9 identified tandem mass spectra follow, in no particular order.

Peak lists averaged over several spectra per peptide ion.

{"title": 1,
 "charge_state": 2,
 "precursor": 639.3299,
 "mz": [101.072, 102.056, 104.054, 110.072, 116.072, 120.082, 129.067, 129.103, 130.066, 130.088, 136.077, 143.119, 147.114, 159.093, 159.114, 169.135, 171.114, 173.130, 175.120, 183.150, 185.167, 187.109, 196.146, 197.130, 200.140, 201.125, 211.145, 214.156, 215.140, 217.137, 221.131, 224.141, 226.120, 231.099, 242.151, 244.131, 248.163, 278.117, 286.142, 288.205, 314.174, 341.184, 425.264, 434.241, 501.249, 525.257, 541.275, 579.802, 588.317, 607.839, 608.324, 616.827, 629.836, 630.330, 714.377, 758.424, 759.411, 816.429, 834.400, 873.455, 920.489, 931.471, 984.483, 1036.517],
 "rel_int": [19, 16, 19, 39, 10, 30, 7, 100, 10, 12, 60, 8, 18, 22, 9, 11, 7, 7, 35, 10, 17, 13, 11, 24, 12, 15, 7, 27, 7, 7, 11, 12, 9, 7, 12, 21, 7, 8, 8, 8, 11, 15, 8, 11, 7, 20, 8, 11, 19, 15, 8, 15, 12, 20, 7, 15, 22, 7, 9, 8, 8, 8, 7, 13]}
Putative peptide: QLYNPVQ[Deamidated]WTK (90%) / QLYN[Deamidated]PVQWTK (10%)
Peak identities under the best match:
y1 147.114
y2 248.163
y3 434.241
y6 759.411
y7 873.455
y8 1036.517
b2 242.151
y1-18 129.103
y1-17 130.088
b2-18 224.141
b4-18 501.249
a1 101.072
a2 214.156
precursor-18^2 630.330
imm Y 136.077
imm W 159.093

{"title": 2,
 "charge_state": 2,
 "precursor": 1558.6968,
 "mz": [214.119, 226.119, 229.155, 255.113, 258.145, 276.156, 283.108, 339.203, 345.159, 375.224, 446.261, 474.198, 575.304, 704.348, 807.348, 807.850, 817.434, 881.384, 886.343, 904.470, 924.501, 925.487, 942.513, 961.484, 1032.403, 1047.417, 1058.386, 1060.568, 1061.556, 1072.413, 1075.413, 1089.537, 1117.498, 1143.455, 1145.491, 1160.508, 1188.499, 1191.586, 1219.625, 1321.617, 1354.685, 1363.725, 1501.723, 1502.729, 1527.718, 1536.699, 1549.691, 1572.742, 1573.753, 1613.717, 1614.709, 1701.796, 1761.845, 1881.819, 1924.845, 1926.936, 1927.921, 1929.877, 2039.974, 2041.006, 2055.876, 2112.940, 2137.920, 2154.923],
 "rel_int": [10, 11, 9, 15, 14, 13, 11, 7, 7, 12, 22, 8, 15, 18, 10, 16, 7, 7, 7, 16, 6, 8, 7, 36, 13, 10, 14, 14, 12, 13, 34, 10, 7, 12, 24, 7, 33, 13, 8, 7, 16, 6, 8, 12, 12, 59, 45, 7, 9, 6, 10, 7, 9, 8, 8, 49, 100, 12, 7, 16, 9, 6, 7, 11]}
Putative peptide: GIMEGEY[Nitro]DHLPEQAFYMVGSIEEAVEK (98%)
Peak identities:
y2 276.156
y3 375.224
y4 446.261
y5 575.304
y6 704.348
y7 817.434
y8 904.470
y9 961.484
y10 1060.568
y11 1191.586
y12 1354.685
y13 1501.723
y14 1572.742
y17 1926.936
y18 2039.974
y2-18 258.145
b18-18 2137.920
precursor-18^2 1549.691
y10 isotope 1061.556
y13 isotope 1502.729
y14 isotope 1573.753
y17 isotope 1927.921
y18 isotope 2041.006

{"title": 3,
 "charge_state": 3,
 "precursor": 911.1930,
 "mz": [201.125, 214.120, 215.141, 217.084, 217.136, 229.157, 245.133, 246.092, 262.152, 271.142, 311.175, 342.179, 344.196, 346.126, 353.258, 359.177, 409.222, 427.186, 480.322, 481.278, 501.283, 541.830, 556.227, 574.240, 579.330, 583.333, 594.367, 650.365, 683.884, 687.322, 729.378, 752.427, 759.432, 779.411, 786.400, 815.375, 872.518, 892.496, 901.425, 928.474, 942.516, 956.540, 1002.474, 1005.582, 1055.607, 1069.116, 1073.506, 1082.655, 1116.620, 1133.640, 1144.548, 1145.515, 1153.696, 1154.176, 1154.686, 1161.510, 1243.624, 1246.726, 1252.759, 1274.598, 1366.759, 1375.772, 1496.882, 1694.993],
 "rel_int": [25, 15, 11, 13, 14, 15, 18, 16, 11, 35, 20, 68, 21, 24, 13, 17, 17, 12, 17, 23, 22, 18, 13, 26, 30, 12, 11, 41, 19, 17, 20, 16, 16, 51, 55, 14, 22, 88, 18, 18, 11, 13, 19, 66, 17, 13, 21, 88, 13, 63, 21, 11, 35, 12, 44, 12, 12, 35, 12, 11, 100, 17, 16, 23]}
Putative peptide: GLPLGLVTNK[Carboxy]PTPFVAPLLEALDIAK (90%)
Peak identities:
y7 759.432
y8 872.518
y10 1082.655
y10^2 541.830
y11 1153.696
y12 1252.759
y14 1496.882
y16 1694.993
y2-17 201.125
y11 isotope 1154.686

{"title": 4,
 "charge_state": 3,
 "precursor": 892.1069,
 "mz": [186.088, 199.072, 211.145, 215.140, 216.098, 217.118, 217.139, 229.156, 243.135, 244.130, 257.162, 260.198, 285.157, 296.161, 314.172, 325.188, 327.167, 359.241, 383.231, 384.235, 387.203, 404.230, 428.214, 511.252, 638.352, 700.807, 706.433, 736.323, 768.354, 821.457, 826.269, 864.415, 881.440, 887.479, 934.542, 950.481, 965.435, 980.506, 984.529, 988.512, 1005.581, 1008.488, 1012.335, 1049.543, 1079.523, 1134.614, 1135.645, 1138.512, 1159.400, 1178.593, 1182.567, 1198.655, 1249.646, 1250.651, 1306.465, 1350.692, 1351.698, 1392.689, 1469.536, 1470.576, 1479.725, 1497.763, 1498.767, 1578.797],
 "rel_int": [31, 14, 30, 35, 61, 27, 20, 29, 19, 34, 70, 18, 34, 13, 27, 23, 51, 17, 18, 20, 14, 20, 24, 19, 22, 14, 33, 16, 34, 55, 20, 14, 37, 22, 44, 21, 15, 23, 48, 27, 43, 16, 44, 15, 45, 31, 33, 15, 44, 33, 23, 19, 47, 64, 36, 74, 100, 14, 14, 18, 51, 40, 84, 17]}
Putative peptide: SQPLNADQELVSDVVAC[Glutathione]QLVIK (90%)
Peak identities:
y2 260.198
y6 1008.488
y7 1079.523
y8 1178.593
y10 1392.689
y11 1479.725
y12 1578.797
b2 216.098
b2-17 199.072
b9-18 965.435
a3 285.157

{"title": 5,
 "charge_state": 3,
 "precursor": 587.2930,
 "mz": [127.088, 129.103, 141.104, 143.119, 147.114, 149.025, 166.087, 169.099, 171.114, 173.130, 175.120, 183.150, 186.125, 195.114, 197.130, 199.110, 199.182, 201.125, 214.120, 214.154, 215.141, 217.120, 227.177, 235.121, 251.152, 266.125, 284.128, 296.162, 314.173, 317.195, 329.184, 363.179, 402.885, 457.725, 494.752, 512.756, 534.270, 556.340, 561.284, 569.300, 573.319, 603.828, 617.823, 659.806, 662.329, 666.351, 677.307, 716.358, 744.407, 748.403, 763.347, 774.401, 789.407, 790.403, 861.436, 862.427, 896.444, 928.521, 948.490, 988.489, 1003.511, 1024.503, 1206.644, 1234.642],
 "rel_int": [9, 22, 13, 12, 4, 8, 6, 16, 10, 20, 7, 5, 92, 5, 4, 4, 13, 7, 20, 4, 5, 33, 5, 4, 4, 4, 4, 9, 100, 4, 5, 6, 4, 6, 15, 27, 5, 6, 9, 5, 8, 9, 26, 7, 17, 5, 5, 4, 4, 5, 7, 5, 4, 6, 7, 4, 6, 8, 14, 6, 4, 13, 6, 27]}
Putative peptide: TVQIAGSDPKEMADAAR (90%)
Peak identities:
y1 175.120
y3 317.195
y7 763.347
y9 988.489
y9^2 494.752
y13^2 659.806
y14^2 716.358
b2 201.125
b3 329.184
a2 173.130

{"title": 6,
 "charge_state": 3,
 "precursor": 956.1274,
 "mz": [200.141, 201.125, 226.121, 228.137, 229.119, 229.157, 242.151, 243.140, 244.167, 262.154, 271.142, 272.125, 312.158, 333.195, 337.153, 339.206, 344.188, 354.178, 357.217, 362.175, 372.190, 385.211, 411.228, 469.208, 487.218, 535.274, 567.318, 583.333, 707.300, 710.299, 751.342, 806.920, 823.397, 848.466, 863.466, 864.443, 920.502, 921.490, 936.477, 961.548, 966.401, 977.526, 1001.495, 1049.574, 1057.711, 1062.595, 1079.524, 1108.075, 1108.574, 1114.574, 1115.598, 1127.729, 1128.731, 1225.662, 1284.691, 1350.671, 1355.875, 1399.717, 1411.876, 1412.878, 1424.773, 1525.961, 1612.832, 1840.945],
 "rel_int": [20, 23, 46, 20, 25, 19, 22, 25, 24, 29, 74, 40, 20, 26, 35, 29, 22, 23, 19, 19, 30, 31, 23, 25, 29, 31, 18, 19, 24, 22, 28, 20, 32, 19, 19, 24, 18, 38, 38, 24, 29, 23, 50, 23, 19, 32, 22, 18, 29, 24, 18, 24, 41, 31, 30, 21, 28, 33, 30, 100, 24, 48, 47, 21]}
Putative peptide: FGEMEV[Oxidation]WALEAYGAAYTLQEMLTVK (90%)
Peak identities:
y7 848.466
y8 961.548
y9 1062.595
y10 1225.662
y13 1424.773
b8 966.401
b9 1079.524
y2-17 229.157
y18-18^2 977.526

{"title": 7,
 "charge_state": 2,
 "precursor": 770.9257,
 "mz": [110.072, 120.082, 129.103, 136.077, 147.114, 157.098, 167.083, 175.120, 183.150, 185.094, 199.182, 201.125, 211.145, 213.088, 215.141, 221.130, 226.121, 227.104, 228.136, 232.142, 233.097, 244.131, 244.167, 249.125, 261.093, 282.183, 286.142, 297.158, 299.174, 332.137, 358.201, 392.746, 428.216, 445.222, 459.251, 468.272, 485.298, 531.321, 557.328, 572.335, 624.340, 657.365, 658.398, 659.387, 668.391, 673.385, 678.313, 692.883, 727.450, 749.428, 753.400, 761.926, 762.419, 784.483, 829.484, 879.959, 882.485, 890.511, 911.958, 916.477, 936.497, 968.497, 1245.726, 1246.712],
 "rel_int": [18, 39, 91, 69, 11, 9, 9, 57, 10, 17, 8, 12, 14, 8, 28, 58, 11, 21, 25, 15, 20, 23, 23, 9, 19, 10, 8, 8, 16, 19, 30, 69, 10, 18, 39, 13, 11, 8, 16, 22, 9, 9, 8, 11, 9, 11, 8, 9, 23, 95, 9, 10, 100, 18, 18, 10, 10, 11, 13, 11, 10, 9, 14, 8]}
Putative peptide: [Carbamyl]-LAAETIDVSLPGRR (99%)
Peak identities:
y1 175.120
y4 485.298
y7 784.483
y7^2 392.746
y10^2 557.328
y12^2 657.365
y13^2 692.883
b1 157.098
b2 228.136
b3 299.174
b4 428.216
y4-17 468.272
y6-17 668.391
y8-17 882.485
b6-18 624.340
a1 129.103
precursor-18^2 761.926
precursor-17^2 762.419

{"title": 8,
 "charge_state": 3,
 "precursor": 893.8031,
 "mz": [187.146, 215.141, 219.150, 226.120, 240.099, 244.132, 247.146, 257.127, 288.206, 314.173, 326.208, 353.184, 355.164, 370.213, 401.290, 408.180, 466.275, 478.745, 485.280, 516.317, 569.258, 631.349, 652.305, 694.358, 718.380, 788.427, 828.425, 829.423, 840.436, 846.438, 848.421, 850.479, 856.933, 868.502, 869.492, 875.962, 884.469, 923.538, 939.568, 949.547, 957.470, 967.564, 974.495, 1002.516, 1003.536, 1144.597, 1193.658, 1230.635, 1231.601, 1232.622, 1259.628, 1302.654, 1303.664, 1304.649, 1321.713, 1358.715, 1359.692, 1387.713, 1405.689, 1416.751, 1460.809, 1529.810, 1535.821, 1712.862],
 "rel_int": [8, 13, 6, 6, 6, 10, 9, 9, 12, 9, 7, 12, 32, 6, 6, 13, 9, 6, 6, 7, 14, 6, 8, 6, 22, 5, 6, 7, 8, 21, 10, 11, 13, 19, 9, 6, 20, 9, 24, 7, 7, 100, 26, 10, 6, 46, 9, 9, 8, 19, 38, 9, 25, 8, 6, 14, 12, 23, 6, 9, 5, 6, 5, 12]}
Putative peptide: TLVREPATVPEQVDGLQQSDDILR (99%)
Peak identities:
y2 288.206
y3 401.290
y4 516.317
y5 631.349
y6 718.380
y7 846.438
y8 974.495
y10 1144.597
y11 1259.628
y12 1358.715
y15 1712.862
y15^2 856.933
b2 215.141
b8 868.502
b9 967.564
b11 1193.658
b12 1321.713
b14 1535.821
y7-18 828.425
y7-17 829.423
y8-17 957.470
y8-18^2 478.745
y15-17^2 848.421
b8-18 850.479
b9-18 949.547
a2 187.146
a9 939.568
int QQ 257.127
int PEQ 355.164
int LQQ 370.213
int PATVP 466.275
int PEQVD 569.258
b8 isotope 869.492

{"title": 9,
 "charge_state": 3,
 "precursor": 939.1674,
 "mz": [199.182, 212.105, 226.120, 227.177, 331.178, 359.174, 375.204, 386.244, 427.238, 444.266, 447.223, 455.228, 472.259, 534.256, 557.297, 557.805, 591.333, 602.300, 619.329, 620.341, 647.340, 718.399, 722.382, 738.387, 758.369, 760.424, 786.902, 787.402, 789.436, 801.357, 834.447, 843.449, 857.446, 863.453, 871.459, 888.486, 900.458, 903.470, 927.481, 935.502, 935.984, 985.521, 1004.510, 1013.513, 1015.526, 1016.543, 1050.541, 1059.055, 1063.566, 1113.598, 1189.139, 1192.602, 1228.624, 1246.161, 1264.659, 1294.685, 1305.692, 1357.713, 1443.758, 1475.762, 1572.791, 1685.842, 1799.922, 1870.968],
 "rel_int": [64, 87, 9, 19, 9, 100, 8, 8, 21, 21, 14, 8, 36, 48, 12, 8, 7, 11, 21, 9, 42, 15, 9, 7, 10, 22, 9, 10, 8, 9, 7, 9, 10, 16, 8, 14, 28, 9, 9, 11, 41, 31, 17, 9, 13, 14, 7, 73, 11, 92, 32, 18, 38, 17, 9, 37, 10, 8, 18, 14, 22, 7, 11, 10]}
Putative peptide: LLPNF[Deamidated]IFVANIESKDPQQIISGNEK (99%)
Peak identities:
y4 447.223
y5 534.256
y6 647.340
y7 760.424
y8 888.486
y9 1016.543
y10 1113.598
y10^2 557.297
y11 1228.624
y13 1443.758
y13^2 722.382
y14 1572.791
y14^2 786.902
y15^2 843.449
y17 1870.968
y17^2 935.984
y18^2 985.521
y19^2 1059.055
b2 227.177
y8-17 871.459
y15-18^2 834.447
y17-17^2 927.481
y19-17^2 1050.541
a2 199.182
int PN 212.105
int PQ 226.120
y10^2 isotope 557.805
y14^2 isotope 787.402

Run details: Organism(s): Escherichia coli. The data were collected using HCD fragmentation.